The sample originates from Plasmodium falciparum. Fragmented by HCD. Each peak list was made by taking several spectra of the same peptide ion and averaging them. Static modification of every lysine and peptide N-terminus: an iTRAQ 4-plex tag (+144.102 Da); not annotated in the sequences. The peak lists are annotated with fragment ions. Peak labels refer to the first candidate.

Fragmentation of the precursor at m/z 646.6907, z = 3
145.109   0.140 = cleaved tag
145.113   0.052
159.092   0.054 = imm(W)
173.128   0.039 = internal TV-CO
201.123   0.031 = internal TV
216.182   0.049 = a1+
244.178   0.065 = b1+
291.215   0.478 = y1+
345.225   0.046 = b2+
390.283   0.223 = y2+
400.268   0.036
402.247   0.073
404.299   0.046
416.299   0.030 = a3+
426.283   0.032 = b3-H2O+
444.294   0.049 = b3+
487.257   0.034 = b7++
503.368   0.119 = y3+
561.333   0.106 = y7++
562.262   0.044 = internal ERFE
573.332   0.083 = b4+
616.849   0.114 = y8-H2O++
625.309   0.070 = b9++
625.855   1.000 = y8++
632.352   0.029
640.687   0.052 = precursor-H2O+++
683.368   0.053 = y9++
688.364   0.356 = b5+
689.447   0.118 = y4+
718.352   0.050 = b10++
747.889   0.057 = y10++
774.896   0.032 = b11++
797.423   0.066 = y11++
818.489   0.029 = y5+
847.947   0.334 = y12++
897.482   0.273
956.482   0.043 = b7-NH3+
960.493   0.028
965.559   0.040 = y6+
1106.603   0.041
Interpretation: VTVEDERFEWLVK 99%
PTMs: only the fixed ones
Matched intensity: 87%
Order not fixed by the main ion series: none